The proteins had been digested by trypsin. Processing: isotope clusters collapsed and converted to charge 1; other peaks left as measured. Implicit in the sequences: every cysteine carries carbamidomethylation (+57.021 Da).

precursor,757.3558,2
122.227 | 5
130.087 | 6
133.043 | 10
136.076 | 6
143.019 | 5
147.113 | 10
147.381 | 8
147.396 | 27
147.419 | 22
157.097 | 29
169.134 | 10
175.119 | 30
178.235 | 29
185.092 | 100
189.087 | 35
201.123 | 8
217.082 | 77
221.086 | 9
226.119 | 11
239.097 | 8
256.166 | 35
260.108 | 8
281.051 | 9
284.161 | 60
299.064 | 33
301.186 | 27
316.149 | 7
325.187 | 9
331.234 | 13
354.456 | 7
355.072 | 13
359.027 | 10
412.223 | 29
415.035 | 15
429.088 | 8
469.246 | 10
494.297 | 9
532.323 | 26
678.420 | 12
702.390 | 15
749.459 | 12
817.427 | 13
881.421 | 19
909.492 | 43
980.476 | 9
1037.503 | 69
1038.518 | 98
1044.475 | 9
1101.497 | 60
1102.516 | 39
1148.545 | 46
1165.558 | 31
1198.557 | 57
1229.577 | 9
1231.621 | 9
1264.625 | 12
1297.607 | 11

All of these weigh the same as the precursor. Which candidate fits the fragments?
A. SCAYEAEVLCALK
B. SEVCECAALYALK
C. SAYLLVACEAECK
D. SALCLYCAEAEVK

SEVCECAALYALK, choice B.

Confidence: 99%
Annotation: {"147.11": "y1+", "331.23": "y3+", "494.30": "y4+", "678.42": "y6+", "749.46": "y7+", "909.49": "y8+", "1038.52": "y9+", "1198.56": "y10+", "1297.61": "y11+", "217.08": "b2+", "316.15": "b3+", "130.09": "y1-NH3+", "189.09": "a2+", "256.17": "internal AAL", "133.04": "imm(C(cam))", "136.08": "imm(Y)"}